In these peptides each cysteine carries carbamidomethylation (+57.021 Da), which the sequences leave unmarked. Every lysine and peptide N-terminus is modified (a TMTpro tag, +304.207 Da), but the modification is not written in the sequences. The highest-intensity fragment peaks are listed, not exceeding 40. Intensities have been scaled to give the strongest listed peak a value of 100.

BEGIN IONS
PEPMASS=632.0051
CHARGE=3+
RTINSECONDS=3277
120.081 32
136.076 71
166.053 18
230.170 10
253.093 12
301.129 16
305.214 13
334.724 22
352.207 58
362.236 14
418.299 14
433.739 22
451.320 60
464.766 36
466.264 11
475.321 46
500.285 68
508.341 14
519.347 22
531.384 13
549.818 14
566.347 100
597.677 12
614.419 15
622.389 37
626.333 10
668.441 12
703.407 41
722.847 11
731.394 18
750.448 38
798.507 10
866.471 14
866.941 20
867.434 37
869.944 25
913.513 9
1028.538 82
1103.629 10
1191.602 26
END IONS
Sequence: GIFQYDYHDK
Conf.: high, 99%
Calculated monoisotopic mass: 1892.9918 Da
Intensity explained: 63%
Bonds covered: 9 of 9
Peaks accounted for: 451.32 = y1 | 566.35 = y2 | 703.41 = y3 | 352.21 = y3(2+) | 866.47 = y4 | 433.74 = y4(2+) | 362.24 = b1 | 475.32 = b2 | 622.39 = b3 | 750.45 = b4 | 913.51 = b5 | 1028.54 = b6 | 1191.60 = b7 | 626.33 = parent-17(3+) | 253.09 = int(HD) | 301.13 = int(YH) | 120.08 = imm. F | 136.08 = imm. Y | 305.21 = cleaved tag

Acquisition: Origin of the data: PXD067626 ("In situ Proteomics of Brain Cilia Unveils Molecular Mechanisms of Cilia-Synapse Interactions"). The sample was obtained from Mus musculus. The sample: extract: streptavidin-enriched biotinylated proteins; fraction: fraction 6. Digested with trypsin. The fragmentation method was HCD.